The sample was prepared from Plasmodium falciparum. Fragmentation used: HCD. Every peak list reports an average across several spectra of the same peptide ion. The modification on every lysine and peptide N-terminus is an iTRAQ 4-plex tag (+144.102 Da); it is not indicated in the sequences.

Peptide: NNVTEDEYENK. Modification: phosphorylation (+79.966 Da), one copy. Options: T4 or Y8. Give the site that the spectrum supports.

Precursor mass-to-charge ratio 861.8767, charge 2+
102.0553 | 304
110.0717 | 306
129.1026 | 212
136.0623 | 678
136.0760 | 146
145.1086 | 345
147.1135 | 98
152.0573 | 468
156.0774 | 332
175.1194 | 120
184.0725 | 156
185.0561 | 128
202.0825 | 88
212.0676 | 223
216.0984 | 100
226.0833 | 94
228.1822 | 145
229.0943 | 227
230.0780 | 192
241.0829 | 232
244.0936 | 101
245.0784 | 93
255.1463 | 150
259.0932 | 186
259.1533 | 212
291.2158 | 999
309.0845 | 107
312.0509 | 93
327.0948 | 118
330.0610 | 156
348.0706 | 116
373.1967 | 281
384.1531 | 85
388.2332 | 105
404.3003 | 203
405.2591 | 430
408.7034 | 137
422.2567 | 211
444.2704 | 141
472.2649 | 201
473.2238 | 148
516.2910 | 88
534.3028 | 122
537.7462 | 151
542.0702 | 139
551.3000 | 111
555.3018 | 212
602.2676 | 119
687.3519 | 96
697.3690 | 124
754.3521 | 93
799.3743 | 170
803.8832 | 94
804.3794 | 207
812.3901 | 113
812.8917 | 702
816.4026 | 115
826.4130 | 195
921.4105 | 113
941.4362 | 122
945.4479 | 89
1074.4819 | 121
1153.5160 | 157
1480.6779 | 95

Position of the modification: T4. Written out: NNVT(+79.97)EDEYENK. The ion evidence from y4 at 697.3690, y5 at 826.4130 and y6 at 941.4362 matches a modified T4 and not a modification on Y8.

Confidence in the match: 99%
Explained peaks:
291.2158	y1
812.8917	prec-H3PO4++
405.2591	y2
145.1086	intact tag
102.0553	immonium E
373.1967	b2
555.3018	b4-H3PO4
259.1533	b1
472.2649	b3
826.4130	y5
799.3743	b6-H3PO4
1153.5160	y8-H3PO4
136.0760	immonium Y
444.2704	a3
697.3690	y4
534.3028	y3
941.4362	y6
388.2332	y2-NH3
516.2910	y3-H2O